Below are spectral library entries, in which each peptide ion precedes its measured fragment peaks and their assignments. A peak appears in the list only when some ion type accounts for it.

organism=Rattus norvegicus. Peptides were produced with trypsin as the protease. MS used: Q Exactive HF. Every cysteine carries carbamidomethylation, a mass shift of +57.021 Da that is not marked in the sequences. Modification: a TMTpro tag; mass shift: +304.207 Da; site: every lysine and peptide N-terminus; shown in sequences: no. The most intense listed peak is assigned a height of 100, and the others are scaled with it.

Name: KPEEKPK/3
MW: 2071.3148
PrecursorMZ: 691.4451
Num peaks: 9
305.2143 21 whole tag
451.3198 13 y1
548.3727 52 y2
709.5215 13 a1
737.5165 80 b1
980.6744 13 y3
1092.6537 16 b4
1335.8130 100 y6
1524.9565 31 b5
Probability: 95%

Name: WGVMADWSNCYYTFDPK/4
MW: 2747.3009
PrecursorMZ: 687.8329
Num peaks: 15
120.0808 48 F immonium
136.0757 33 Y immonium
159.0917 31 W immonium
305.2146 10 whole tag
451.3201 42 y1
491.2939 8 b1
548.3171 23 b2
548.3729 100 y2
619.3893 11 a3
647.3842 53 b3
663.4002 10 y3
778.4247 23 b4
849.4613 12 b5
964.4885 39 b6
1511.6733 7 b10
Probability: 99%

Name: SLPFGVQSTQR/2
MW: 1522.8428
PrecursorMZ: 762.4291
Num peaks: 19
175.1189 20 y1
286.1510 6 y2-NH3
305.2145 9 whole tag
364.2520 6 a1
392.2466 47 b1
477.3358 14 a2
487.3206 8 b2-H2O
491.2574 6 y4
505.3307 40 b2
529.2772 7 int. PFGVQ
619.3156 7 y5
749.4539 10 b4
775.4058 13 y7
806.4734 28 b5
905.5414 11 b6
906.5451 11 b6 M+1
1002.5017 17 y9-NH3
1019.5271 100 y9
1033.6017 8 b7
Probability: 99%